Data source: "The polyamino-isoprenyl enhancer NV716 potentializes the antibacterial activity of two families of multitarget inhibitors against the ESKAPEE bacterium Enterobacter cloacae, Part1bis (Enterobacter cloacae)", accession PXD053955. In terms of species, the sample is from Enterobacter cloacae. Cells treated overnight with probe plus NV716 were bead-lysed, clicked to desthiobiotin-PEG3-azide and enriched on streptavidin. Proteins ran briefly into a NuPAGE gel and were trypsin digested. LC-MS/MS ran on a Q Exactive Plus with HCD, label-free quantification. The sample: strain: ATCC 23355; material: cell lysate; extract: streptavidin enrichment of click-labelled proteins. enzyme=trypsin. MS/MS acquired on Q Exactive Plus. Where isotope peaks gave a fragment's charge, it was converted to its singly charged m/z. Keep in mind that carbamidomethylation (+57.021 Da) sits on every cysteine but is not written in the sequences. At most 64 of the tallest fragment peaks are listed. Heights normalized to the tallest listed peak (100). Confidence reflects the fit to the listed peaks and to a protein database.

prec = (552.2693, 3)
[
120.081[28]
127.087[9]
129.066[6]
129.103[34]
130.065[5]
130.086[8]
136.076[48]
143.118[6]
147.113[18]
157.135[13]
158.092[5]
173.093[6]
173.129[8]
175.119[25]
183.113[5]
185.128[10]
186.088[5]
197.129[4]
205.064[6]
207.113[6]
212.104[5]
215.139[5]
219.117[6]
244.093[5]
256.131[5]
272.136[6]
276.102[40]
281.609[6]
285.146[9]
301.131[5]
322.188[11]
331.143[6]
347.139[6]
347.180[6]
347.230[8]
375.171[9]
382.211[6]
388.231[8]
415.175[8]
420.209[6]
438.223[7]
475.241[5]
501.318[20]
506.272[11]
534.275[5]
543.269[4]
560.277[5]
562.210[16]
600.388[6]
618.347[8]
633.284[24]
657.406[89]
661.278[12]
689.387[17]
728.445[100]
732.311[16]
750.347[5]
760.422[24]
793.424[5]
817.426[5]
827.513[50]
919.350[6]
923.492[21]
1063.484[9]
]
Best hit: YHNM(+15.99)VAYAENVSIK 99%
Mods: oxidation on M4 | Monoisotopic mass: 1653.7821 Da | Precursor error: +2.4 ppm | Cleavages seen: 9 of 13 | Taxon: Enterobacter cloacae
Identified fragments:
[
120.081[28] (unknown)
127.087[9] (unknown)
129.066[6] (unknown)
129.103[34] (y1-18)
130.065[5] (unknown)
130.086[8] (y1-17)
136.076[48] (immonium Y)
143.118[6] (unknown)
147.113[18] (y1)
157.135[13] (unknown)
158.092[5] (unknown)
173.093[6] (unknown)
173.129[8] (unknown)
175.119[25] (unknown)
183.113[5] (unknown)
185.128[10] (unknown)
186.088[5] (unknown)
197.129[4] (unknown)
205.064[6] (unknown)
207.113[6] (unknown)
212.104[5] (unknown)
215.139[5] (y4-17(2+))
219.117[6] (unknown)
244.093[5] (unknown)
256.131[5] (unknown)
272.136[6] (unknown)
276.102[40] (unknown)
281.609[6] (b4(2+))
285.146[9] (unknown)
301.131[5] (b2)
322.188[11] (unknown)
331.143[6] (b5(2+))
347.139[6] (unknown)
347.180[6] (unknown)
347.230[8] (y3)
375.171[9] (unknown)
382.211[6] (unknown)
388.231[8] (unknown)
415.175[8] (b3)
420.209[6] (unknown)
438.223[7] (unknown)
475.241[5] (unknown)
501.318[20] (unknown)
506.272[11] (unknown)
534.275[5] (unknown)
543.269[4] (unknown)
560.277[5] (unknown)
562.210[16] (b4)
600.388[6] (unknown)
618.347[8] (unknown)
633.284[24] (a5)
657.406[89] (unknown)
661.278[12] (b5)
689.387[17] (y6)
728.445[100] (unknown)
732.311[16] (b6)
750.347[5] (unknown)
760.422[24] (y7)
793.424[5] (unknown)
817.426[5] (unknown)
827.513[50] (unknown)
919.350[6] (unknown)
923.492[21] (y8)
1063.484[9] (unknown)
]